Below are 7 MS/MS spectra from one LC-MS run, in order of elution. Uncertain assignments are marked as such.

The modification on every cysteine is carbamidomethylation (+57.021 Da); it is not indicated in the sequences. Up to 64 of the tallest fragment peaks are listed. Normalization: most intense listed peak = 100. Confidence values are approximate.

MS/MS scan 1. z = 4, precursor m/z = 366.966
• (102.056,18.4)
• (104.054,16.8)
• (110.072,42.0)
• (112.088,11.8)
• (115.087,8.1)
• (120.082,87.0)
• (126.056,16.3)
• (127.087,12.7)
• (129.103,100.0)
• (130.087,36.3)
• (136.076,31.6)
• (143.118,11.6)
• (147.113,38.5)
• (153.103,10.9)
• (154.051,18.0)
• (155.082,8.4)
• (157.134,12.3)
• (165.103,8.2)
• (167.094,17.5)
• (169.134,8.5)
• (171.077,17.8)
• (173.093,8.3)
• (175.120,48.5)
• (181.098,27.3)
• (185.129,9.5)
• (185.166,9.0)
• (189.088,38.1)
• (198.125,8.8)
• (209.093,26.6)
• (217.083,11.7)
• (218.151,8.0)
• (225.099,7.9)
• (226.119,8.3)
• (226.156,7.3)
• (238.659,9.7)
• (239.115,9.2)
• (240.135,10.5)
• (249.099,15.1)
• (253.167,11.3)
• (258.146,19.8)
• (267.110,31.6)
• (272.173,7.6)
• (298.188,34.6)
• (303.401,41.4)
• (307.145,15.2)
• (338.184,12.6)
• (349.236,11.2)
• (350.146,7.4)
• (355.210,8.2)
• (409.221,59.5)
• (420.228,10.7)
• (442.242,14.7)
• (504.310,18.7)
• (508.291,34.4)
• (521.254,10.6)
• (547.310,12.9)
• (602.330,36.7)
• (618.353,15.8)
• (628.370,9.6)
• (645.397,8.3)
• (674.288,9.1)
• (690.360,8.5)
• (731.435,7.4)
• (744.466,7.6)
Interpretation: SELRPHVQKLEK picked at isotope +1 (0.70); alternatively none of these (0.30)
Fragment assignments:
147.113 y1
645.397 y5
744.466 y6
217.083 b2
129.103 y1-H2O
130.087 y1-NH3
258.146 y2-H2O
628.370 y5-NH3
189.088 a2
102.056 imm E
110.072 imm H
112.088 imm R-NH3

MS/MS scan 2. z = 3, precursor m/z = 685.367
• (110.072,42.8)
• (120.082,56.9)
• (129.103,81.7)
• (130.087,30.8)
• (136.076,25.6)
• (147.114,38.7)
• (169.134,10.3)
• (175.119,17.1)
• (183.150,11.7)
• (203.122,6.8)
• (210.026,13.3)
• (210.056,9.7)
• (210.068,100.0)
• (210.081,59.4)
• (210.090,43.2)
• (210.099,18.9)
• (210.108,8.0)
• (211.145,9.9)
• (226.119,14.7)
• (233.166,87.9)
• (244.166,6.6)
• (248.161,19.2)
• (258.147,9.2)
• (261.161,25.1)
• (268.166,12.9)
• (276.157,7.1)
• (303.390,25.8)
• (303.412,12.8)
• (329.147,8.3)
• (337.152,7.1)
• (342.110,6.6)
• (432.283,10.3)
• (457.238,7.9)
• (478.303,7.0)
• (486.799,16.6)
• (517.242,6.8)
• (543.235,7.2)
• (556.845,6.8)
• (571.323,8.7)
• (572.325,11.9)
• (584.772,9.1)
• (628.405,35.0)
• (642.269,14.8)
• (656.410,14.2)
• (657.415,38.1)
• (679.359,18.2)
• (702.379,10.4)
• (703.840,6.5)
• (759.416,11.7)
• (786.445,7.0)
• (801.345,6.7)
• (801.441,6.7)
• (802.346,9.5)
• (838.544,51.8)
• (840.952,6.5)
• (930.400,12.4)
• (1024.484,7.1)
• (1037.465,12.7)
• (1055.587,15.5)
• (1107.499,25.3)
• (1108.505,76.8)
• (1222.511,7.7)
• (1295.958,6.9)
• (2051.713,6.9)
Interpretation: ENKYGAHNYHPLPVALTK picked at isotope +2 (0.90)
Fragment assignments:
147.114 y1
248.161 y2
432.283 y4
628.405 y6
838.544 y8
759.416 y14 2+
840.952 y15 2+
129.103 y1-H2O
130.087 y1-NH3
517.242 b4-H2O
703.840 b12-H2O 2+
268.166 int. PVA
478.303 int. PLPVA
110.072 imm H
136.076 imm Y

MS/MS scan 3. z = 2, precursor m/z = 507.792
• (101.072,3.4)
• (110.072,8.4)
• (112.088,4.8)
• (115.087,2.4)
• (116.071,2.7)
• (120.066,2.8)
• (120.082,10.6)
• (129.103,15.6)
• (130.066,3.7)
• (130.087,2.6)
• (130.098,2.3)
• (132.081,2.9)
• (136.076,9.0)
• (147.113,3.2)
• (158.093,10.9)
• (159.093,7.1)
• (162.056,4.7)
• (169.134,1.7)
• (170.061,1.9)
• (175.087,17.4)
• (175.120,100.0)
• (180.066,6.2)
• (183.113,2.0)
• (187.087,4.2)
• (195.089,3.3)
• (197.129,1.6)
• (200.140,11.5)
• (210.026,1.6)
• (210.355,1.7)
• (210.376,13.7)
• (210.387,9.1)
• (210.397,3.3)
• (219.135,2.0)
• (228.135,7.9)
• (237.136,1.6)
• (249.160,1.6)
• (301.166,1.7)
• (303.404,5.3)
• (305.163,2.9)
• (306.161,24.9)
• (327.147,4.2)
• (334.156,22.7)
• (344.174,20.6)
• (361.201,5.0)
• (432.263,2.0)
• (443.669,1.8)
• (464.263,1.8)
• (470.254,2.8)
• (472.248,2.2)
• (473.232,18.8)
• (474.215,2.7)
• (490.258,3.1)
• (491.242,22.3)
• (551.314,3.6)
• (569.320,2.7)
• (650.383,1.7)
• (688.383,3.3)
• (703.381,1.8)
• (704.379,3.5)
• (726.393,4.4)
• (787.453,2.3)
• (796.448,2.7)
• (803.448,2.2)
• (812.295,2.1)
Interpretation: NLVHGFKVT (0.55); alternatively none of these (0.45)
Fragment assignments:
120.066 y1
219.135 y2
551.314 y5
688.383 y6
787.453 y7
228.135 b2
464.263 b4
796.448 b7
200.140 a2
110.072 imm H
120.082 imm F

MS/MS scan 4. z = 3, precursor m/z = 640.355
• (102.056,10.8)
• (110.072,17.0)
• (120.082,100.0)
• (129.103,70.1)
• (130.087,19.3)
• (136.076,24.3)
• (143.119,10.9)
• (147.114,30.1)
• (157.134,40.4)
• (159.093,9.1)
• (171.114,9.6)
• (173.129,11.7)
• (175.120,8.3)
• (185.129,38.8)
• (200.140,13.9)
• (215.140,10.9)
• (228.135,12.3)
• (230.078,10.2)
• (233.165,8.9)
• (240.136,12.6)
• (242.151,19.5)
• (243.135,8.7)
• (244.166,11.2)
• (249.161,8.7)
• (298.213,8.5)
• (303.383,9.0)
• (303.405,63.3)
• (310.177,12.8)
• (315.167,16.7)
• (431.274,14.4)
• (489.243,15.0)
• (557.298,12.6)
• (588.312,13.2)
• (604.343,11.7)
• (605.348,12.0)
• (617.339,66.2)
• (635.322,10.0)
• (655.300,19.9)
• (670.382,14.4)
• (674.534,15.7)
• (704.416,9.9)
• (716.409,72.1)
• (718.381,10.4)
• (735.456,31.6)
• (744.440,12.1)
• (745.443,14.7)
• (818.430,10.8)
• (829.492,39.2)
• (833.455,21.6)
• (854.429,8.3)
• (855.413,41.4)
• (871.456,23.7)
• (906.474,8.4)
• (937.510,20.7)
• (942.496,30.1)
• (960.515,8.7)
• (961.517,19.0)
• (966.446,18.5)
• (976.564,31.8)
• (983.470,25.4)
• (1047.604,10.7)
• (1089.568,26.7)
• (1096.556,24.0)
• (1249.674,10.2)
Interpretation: KELDAISNAFLVGEQRK picked at isotope +1 (0.99)
Fragment assignments:
147.114 y1
431.274 y3
617.339 y5
716.409 y6
829.492 y7
976.564 y8
1047.604 y9
557.298 b5
670.382 b6
871.456 b8
942.496 b9
1089.568 b10
129.103 y1-H2O
130.087 y1-NH3
240.136 b2-H2O
854.429 b8-NH3
315.167 int. ISN
102.056 imm E
120.082 imm F

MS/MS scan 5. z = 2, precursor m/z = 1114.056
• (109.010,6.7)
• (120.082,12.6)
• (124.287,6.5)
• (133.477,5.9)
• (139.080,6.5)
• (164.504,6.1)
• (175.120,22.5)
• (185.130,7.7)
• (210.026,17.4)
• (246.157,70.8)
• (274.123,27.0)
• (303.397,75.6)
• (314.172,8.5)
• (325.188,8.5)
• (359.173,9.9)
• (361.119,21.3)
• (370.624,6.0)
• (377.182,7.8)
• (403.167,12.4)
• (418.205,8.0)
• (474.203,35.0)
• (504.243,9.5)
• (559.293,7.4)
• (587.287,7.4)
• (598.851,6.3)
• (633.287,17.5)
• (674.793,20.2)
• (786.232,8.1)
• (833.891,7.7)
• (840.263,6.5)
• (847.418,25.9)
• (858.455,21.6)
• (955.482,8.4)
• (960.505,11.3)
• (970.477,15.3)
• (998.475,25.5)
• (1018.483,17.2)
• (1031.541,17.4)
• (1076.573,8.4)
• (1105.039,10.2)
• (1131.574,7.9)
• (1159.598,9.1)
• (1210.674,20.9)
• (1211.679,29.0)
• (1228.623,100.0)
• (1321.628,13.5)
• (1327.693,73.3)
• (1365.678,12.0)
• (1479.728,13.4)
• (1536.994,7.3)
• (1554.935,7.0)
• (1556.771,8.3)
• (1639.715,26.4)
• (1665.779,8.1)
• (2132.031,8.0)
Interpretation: AGFTIAGENHPICPVMLGDAR picked at isotope +1 (0.99)
Fragment assignments:
175.120 y1
246.157 y2
418.205 y4
858.455 y8
1018.483 y9
1131.574 y10
1228.623 y11
1365.678 y12
1479.728 y13
1665.779 y15
377.182 b4
998.475 b10
359.173 b4-H2O
970.477 a10
1105.039 parent-NH3 2+
120.082 imm F

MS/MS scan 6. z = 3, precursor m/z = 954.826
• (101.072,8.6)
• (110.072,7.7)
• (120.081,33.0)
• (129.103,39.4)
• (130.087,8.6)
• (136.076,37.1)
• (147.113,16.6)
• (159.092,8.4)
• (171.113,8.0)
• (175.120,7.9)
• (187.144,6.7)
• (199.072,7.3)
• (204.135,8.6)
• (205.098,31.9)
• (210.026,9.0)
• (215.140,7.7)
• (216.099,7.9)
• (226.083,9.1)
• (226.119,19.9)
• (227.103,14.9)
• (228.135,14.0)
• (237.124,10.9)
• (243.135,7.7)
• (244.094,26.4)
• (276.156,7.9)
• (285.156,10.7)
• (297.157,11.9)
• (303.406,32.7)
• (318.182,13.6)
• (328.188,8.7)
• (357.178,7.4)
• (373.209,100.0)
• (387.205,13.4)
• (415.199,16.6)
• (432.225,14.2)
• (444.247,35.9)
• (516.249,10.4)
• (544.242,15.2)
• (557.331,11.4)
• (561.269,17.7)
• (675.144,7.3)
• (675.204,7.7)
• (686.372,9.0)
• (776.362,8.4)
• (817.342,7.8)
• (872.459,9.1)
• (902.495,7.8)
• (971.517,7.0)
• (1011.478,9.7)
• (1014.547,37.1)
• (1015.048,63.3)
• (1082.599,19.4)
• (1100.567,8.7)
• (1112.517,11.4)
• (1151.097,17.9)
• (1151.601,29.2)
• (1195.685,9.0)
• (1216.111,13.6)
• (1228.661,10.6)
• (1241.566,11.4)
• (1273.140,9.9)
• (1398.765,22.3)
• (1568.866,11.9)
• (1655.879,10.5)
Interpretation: FGLNEGSEPQAYGIGLKEVWEIAPEK picked at isotope +1 (0.98)
Fragment assignments:
147.113 y1
276.156 y2
373.209 y3
444.247 y4
557.331 y5
686.372 y6
872.459 y7
971.517 y8
1100.567 y9
1228.661 y10
1398.765 y12
1568.866 y14
1014.547 y18 2+
1151.097 y21 2+
205.098 b2
318.182 b3
432.225 b4
561.269 b5
129.103 y1-H2O
130.087 y1-NH3
415.199 b4-NH3
544.242 b5-NH3
817.342 b8-NH3
171.113 int. GL
215.140 int. EI-CO
216.099 int. NE-CO
226.083 int. NE-H2O
226.119 int. PQ
227.103 int. EP
228.135 int. LN
243.135 int. EI
244.094 int. NE
285.156 int. GLN
297.157 int. PQA
357.178 int. LNE
101.072 imm Q
120.081 imm F
136.076 imm Y
159.092 imm W
1015.048 y18 2+ iso1
1151.601 y21 2+ iso1

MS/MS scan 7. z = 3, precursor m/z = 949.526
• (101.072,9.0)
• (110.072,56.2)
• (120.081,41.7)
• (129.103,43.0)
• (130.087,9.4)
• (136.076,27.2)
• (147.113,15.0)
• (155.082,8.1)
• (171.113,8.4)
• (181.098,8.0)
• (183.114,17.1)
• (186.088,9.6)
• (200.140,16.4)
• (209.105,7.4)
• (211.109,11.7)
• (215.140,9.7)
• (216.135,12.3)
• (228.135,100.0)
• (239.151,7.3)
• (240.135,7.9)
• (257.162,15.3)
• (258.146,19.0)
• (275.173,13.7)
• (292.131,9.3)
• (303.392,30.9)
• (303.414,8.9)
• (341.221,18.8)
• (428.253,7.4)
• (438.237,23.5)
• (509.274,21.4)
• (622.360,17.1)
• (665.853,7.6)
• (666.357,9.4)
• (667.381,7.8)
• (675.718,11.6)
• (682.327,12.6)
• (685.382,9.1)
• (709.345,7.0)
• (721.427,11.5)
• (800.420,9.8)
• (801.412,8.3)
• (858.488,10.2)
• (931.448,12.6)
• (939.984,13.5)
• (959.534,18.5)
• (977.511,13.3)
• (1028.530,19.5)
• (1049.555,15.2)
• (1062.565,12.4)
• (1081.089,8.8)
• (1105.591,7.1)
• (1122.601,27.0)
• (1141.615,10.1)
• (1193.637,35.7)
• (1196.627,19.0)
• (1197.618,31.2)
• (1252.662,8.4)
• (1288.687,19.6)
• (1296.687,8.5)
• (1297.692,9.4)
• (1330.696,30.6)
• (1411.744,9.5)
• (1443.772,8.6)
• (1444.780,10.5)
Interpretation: LNLSKEDLDLFILHAYTHVLAYQK picked at isotope +2 (0.99)
Fragment assignments:
147.113 y1
275.173 y2
438.237 y3
509.274 y4
622.360 y5
721.427 y6
858.488 y7
959.534 y8
1122.601 y9
1193.637 y10
1330.696 y11
665.853 y11 2+
1443.772 y12
1252.662 y21 2+
228.135 b2
341.221 b3
428.253 b4
800.420 b7
1028.530 b9
1141.615 b10
1288.687 b11
1062.565 b18 2+
129.103 y1-H2O
130.087 y1-NH3
257.162 y2-H2O
258.146 y2-NH3
211.109 b2-NH3
667.381 b6-H2O
200.140 a2
209.105 int. HA
216.135 int. SK
292.131 int. YQ
101.072 imm Q
110.072 imm H
120.081 imm F
136.076 imm Y
666.357 y11 2+ iso1
1444.780 y12 iso1

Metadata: Sample from Drosophila melanogaster. The study maps mitochondrial protein methylation in Drosophila larvae using stable isotope labelling of amino acids in flies (methyl-SILAF) on holidic food. These runs appear to test whether folate species contribute methyl groups to proteins: larvae were fed heavy-labelled serine and total lysates were compared with a background run. Protease: trypsin. MS2 fragmentation method: HCD.